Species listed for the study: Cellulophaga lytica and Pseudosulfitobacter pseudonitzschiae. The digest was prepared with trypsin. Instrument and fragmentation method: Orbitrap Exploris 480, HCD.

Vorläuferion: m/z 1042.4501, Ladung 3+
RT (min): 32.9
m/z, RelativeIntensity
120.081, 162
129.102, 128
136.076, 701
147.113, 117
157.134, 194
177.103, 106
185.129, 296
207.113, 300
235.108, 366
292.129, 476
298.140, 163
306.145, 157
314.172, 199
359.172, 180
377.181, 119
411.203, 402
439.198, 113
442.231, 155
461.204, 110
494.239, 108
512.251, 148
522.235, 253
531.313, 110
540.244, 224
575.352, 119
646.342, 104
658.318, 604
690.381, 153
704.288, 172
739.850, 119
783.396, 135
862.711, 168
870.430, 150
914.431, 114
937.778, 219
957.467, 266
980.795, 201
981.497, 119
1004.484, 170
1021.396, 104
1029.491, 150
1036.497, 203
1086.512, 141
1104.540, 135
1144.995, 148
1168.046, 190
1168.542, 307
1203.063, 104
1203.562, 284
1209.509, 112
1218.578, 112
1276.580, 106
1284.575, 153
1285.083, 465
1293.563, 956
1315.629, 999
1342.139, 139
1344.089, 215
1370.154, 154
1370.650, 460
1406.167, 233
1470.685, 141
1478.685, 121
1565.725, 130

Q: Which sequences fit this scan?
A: YAGFTPAEYNEMGESYPNFSSHDEAALK (0.90)

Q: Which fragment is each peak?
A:
mz,ion
1315.63,y12
1293.56,y23^2
136.08,Imm-Y
658.32,y12^2
292.13,b3
411.20,a4
235.11,b2
207.11,a2
957.47,y9
522.24,b5-H2O
540.24,b5
1344.09,y24^2
359.17,PNF internal
704.29,PAEYNE internal
298.14,PAE internal
120.08,Imm-F
306.15,GFT internal
870.43,y8
512.25,a5
1145.00,y20^2
1086.51,y10-H2O
1104.54,y10
783.40,y7
1565.73,y14
129.10,y1-H2O
1478.69,y13
739.85,y13^2
377.18,AGFT internal
147.11,y1
439.20,b4
1218.58,y11
1209.51,y21^2
461.20,PAEY internal
531.31,y5
646.34,y6
Probable co-eluting peptide: LAEAGLYAYNHNLDTSEDYYKDVISTR (3+), giving b2 185.13, b3 314.17, b5 442.23, y5 575.35, y6 690.38